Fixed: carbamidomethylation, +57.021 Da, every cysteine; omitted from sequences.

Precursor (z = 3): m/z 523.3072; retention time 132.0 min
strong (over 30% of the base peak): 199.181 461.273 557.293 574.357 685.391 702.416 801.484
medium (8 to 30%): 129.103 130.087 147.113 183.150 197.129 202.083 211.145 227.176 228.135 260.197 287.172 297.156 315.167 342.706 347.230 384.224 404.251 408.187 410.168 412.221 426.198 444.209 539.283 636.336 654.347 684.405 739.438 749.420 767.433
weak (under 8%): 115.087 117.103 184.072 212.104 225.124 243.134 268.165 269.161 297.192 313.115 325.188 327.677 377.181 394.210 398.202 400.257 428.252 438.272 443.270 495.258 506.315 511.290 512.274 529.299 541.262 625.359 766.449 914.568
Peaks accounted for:
y1-H2O+	129.10
y1-NH3+	130.09
y1+	147.11
int. PL-CO	183.15
int. SGG-H2O	184.07
a2+	199.18
int. SGG	202.08
int. PL	211.15
int. GGP	212.10
int. LE-H2O	225.12
b2+	227.18
int. VQ	228.14
int. LE	243.13
y2+	260.20
int. GPL	268.17
int. LGGS	315.17
int. GGPL	325.19
y7-H2O++	342.71
y3+	347.23
y4+	404.25
int. PLVQ	438.27
y5+	461.27
y10++	506.32
a6+	529.30
b6-H2O+	539.28
b6+	557.29
y6+	574.36
b7-H2O+	636.34
b7+	654.35
y7-H2O+	684.41
y7-NH3+	685.39
y7+	702.42
a8+	739.44
b8-H2O+	749.42
b8+	767.43
y8+	801.48
y9+	914.57
Candidates:
#1 LLESGGPLVQLGGSLK, firm
Modifications: none; Theoretical neutral mass: 1566.8981 Da; Explained intensity: 78%; Cleavages seen: 11 of 15; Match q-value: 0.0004

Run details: Enzyme: trypsin. Acquisition: HCD on Q Exactive HF.